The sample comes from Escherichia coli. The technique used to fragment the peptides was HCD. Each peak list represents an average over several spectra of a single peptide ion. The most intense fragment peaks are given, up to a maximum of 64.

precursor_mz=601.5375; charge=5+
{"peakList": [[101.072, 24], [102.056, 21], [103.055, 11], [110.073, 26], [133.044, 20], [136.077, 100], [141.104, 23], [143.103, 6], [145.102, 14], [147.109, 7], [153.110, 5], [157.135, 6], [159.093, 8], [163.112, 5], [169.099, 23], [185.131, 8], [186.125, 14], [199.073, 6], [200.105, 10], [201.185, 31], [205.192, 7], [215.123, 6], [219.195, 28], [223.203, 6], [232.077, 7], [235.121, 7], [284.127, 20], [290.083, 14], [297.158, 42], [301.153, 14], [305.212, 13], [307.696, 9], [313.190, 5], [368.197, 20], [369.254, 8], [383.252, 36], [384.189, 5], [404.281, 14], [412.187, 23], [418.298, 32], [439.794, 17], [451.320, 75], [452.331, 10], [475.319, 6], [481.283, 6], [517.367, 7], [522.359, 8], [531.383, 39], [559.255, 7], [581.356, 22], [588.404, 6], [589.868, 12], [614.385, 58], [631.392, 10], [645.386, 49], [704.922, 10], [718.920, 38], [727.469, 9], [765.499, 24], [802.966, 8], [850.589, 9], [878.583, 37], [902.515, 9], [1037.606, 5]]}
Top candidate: [iTRAQ8plex]-LLPHIPADQFPAQALAC[Carbamidomethyl]ELYK[iTRAQ8plex]
How sure: confident
Lower-ranked matches: n/a
Elemental formula: C125[13C]14H219N33[15N]2O36S; Explained intensity: 78%; Bond coverage: 12 of 20; From protein: Tryptophanase (tnaA, P0A853); Taxon: Escherichia coli; Residues the ladder does not order: P3-H4, P6-D8, P11-A12, Q13-A14, L15-E18
Fragment ions:
imm(Q): 101.07
imm(E): 102.06
imm(H): 110.07
imm(C(cam)): 133.04
imm(Y): 136.08
int PA-CO: 141.10
int AL-CO: 157.14
int PA: 169.10
int AL: 185.13
int AQ: 200.11
int AC[Carbamidomethyl]: 232.08
int PH: 235.12
int PAD: 284.13
int C[Carbamidomethyl]E: 290.08
int PAQ: 297.16
cleaved tag: 305.21
y2++: 307.70
int QAL: 313.19
int PAQA: 368.20
b4++: 383.25
int PADQ: 412.19
b1: 418.30
b5++: 439.79
y1: 451.32
y1 isotope: 452.33
int PAQAL: 481.28
b2: 531.38
int PADQF: 559.26
b8++: 581.36
y2: 614.39
b9++: 645.39
b10++: 718.92
y3: 727.47
b4: 765.50
b12++: 802.97
a5: 850.59
b5: 878.58
b14++: 902.52